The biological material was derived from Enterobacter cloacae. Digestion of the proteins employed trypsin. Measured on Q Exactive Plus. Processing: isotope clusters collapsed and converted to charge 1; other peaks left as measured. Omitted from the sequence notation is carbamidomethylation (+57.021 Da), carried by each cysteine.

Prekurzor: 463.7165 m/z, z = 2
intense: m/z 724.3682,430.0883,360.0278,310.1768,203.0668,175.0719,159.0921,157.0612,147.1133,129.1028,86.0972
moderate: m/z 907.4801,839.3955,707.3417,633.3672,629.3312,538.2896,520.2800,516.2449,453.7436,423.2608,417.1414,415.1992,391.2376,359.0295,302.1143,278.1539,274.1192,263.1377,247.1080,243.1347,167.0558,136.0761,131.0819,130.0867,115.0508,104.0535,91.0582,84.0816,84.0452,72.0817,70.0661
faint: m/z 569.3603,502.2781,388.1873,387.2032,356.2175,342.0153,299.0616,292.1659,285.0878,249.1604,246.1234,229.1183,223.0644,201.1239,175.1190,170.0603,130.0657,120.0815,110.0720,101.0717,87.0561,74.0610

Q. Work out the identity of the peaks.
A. {"147.1133": "y1+", "310.1768": "y2+", "423.2608": "y3+", "538.2896": "y4+", "724.3682": "y5+", "839.3955": "y6+", "203.0668": "b2+", "129.1028": "y1-H2O+", "130.0867": "y1-NH3+", "292.1659": "y2-H2O+", "520.2800": "y4-H2O+", "707.3417": "y5-NH3+", "175.0719": "a2+", "201.1239": "internal DI-CO", "229.1183": "internal DI", "274.1192": "internal DW-CO", "302.1143": "internal DW", "415.1992": "internal WDI", "417.1414": "internal DWD", "84.0816": "imm. K-NH3", "86.0972": "imm. L/I", "136.0761": "imm. Y", "159.0921": "imm. W"}

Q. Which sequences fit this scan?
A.
- SDWDIYK, 0.99